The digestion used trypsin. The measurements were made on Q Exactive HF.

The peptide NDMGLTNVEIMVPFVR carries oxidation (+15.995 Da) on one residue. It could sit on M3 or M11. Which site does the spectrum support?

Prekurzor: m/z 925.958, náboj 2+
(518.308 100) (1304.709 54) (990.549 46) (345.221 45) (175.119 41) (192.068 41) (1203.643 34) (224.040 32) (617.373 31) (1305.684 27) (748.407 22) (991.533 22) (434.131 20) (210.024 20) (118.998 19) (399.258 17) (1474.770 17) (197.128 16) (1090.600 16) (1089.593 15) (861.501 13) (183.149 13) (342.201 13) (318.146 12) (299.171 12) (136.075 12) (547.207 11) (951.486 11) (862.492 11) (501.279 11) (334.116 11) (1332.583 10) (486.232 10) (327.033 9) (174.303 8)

It is M3, and not M11, that fits y8 at 990.549, y10 at 1203.643 and y11 at 1304.709. The position is M3, as in NDM[Oxidation]GLTNVEIMVPFVR.

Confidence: 99%
Peak labels:
| m/z | ion |
|---|---|
| 175.119 | y1 +R |
| 518.308 | y4 +PFV |
| 617.373 | y5 +V |
| 748.407 | y6 +M |
| 861.501 | y7 +I |
| 990.549 | y8 +E |
| 1089.593 | y9 +V |
| 1203.643 | y10 +N |
| 1304.709 | y11 +T |
| 434.131 | b4 |
| 501.279 | y4-NH3 |
| 197.128 | internal-VP |
| 318.146 | internal-M[Oxidation]GL |
| 342.201 | internal-VEI |
| 1090.600 | y9 M+1 |